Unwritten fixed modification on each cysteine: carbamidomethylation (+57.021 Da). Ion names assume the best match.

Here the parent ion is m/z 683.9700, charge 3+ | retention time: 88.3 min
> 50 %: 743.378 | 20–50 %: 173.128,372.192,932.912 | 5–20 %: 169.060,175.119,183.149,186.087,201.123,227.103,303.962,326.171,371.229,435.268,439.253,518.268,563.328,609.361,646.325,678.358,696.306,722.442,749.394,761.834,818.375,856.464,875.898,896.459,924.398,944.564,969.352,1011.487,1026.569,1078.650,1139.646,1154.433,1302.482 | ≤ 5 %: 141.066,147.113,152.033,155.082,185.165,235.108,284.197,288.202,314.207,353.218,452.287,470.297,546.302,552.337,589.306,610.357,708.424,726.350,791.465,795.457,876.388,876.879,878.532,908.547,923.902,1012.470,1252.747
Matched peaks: y1 +R = 175.119, y2 +L = 288.202, y3 +F = 435.268, y4 +Q = 563.328, y5 +D = 678.358, y6 +A = 749.394, y7 +F = 896.459, y8 +D = 1011.487, y12++ = 696.306, y13++ +M = 761.834, y14++ +L = 818.375, y15++ +D = 875.898, y16++ +N = 932.912, b2 +GQ = 186.087, b11 = 1154.433, y4-NH3 = 546.302, y16-H2O++ = 923.902, y16-NH3++ = 924.398, b2-NH3 = 169.060
Suggested sequence: GQNDLMGTAEDFADQFLR + a sodium ion in place of a proton (+21.982 Da) (site open) [90%]
Precursor neutral mass: 2048.888 Da

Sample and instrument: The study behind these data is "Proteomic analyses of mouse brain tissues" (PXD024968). The analysed material came from Mus musculus. Protease for the digest: trypsin. Fragment spectra were generated by HCD and measured on Q Exactive HF.